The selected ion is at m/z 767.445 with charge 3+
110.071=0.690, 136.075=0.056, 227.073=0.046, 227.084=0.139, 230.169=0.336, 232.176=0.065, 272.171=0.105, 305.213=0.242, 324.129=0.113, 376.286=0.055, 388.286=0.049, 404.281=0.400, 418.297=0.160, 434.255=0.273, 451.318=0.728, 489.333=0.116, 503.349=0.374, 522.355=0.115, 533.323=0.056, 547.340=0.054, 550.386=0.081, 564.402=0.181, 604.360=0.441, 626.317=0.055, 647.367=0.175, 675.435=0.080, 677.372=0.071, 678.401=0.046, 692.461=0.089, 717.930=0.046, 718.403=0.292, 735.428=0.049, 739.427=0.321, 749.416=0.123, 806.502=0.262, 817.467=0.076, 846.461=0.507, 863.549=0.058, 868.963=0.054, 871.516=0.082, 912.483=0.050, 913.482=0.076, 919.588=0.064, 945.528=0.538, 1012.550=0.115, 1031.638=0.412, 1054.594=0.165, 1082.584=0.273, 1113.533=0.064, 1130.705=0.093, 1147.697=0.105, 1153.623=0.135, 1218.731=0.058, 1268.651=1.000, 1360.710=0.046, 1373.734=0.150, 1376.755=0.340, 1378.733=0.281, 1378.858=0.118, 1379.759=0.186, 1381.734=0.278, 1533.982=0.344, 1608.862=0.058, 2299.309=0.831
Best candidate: [+304.2071]-EVNAQVHADLLNQLK[+304.2071] (prob. 0.99)
Mods: a TMTpro tag on the N-terminus and a TMTpro tag on K15; Backbone bonds with an ion: 14 of 14; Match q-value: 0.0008
Ion assignments:
ion	m/z
b9+	1268.651
y1+	451.318
immonium H	110.071
b6+	945.528
b5+	846.461
b4+	718.403
b10+	1381.734
b7+	1082.584
b1+	434.255
y4+	806.502
tag ion	305.213
y2+	564.402
b3+	647.367
a7+	1054.594
b8+	1153.623
int. HAD	324.129
y7+	1147.697
y3+	692.461
y3-NH3+	675.435
y5+	919.588
b12+	1608.862
y8+	1218.731
b2+	533.323
b9-NH3++	626.317
b13++	868.963
y9++	678.401

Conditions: Digestion of the proteins employed trypsin. Tandem mass spectra were obtained on Orbitrap Exploris 480. Processing: isotope clusters collapsed and converted to charge 1; other peaks left as measured.